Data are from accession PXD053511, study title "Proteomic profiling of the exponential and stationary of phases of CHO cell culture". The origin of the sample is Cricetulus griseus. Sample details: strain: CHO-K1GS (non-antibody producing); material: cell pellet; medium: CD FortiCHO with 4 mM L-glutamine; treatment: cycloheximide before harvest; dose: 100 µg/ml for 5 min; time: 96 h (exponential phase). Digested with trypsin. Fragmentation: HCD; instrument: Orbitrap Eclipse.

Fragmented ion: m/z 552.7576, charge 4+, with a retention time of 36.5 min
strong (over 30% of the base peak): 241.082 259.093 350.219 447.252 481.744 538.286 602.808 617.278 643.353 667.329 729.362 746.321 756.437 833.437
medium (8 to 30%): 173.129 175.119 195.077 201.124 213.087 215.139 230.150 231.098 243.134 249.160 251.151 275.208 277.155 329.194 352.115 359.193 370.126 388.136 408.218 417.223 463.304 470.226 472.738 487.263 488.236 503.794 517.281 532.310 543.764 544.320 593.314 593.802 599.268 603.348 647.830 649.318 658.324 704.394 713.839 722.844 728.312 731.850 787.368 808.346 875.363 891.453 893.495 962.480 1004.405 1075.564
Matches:
1) KTEEEEEEELEETAQEKK (prob. 0.99)
Modified residues: none
Elemental formula: C90H146N22O42
Calculated monoisotopic mass: 2206.9965 Da
Mass error: +2.2 ppm
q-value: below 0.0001
Residues the ladder does not order: K1-T2, Q15-E16
Peak assignments:
- y2+, 275.208
- y4+, 532.310
- y5+, 603.348
- y6+, 704.394
- y7+, 833.437
- y7++, 417.223
- y8+, 962.480
- y8++, 481.744
- y9+, 1075.564
- y9++, 538.286
- y10++, 602.808
- y11++, 667.329
- y12++, 731.850
- b2+, 230.150
- b3+, 359.193
- b4+, 488.236
- b5+, 617.278
- b6+, 746.321
- b7+, 875.363
- b8+, 1004.405
- y7-H2O++, 408.218
- y8-H2O++, 472.738
- y10-H2O++, 593.802
- y11-H2O++, 658.324
- y12-H2O++, 722.844
- y13-H2O++, 787.368
- b4-H2O+, 470.226
- b5-H2O+, 599.268
- b6-H2O+, 728.312
- internal-TE-H2O, 213.087
- internal-EL-CO, 215.139
- internal-TE, 231.098
- internal-EE-H2O, 241.082
- internal-EL, 243.134
- internal-EE, 259.093
- internal-EEE-H2O, 370.126
- internal-EEE, 388.136